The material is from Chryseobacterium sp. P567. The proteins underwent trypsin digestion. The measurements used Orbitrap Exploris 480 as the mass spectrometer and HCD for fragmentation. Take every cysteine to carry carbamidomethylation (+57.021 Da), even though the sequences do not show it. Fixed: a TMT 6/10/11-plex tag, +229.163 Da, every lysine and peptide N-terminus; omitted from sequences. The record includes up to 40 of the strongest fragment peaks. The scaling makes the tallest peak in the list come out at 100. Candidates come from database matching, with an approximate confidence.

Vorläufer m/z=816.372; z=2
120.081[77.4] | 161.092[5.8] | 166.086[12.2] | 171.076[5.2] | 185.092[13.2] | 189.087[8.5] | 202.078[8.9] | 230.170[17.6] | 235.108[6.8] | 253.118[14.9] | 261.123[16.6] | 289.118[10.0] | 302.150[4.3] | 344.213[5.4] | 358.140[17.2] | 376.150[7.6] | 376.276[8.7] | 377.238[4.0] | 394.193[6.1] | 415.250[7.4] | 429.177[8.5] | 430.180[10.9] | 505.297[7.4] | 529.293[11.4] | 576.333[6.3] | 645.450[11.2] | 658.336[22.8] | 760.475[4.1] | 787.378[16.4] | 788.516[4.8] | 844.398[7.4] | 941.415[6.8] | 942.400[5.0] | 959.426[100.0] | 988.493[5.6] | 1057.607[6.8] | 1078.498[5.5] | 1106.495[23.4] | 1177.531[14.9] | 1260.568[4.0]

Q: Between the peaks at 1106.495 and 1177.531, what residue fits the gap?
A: For a gap of 71.036, the match is alanine (A), with residue mass 71.037.

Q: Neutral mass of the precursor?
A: The expression (m/z − 1.00728) × 2 evaluates to 1630.729 Da.

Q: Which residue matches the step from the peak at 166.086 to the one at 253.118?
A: The residue mass of serine (S) is 87.032, which matches the gap of 87.032.

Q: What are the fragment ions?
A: imm. F 120.08, TS-CO internal 161.09, y1 166.09, TS-H2O internal 171.08, TS internal 189.09, intact tag 230.17, y2-H2O 235.11, y2 253.12, b1 344.21, b2 415.25, b3 529.29, b4 658.34, b5 787.38, b6 844.40, b7-H2O 941.42, b7-NH3 942.40, b7 959.43, a8 1078.50, b8 1106.50, b9 1177.53, b10-H2O 1260.57

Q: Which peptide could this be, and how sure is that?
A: NANEEGDFATTSF (secure)

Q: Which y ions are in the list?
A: y1 and y2.